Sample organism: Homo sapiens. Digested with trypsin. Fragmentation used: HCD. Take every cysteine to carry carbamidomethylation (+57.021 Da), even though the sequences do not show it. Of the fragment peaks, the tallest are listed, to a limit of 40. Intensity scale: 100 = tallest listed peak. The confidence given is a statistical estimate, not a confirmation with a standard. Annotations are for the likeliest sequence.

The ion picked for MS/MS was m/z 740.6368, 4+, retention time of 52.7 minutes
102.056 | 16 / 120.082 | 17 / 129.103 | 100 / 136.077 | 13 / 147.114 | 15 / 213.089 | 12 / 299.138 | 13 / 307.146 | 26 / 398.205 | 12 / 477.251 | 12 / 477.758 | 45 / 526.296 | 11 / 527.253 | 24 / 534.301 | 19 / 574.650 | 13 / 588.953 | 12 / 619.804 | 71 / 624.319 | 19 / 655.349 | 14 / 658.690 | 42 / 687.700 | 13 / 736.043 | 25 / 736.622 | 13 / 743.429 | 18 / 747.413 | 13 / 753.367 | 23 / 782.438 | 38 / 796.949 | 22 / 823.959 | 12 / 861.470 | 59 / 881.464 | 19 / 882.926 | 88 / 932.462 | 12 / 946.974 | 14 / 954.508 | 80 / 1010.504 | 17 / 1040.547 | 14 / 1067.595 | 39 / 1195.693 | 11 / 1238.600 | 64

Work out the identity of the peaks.
102.056  imm. E
120.082  imm. F
129.103  y1-H2O
147.114  y1
213.089  internal-PD
299.138  internal-PSN
307.146  y2
398.205  internal-PSNV
477.251  y4
477.758  b8²⁺
527.253  internal-PSNVE
534.301  b9²⁺
574.650  b15³⁺
588.953  y15³⁺
619.804  y10²⁺
624.319  y5
747.413  b13²⁺
753.367  y6
796.949  b14²⁺
861.470  b15²⁺
881.464  y7
882.926  y15²⁺
946.974  y16²⁺
954.508  b8
1010.504  y8
1067.595  b9
1195.693  b10
1238.600  y10

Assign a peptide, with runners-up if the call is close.
  RKLETNPDIKPSNVEPMEKEFGLCK (0.99)

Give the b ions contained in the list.
b8, b9, b10, b13, b14 and b15.

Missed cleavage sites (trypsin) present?
Yes, 3; the enzyme did not cut after R1, K2 and K19.

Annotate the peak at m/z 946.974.
At m/z 946.974: y16²⁺, corresponding to the last 16 residues (KPSNVEPMEKEFGLCK), charge 2+.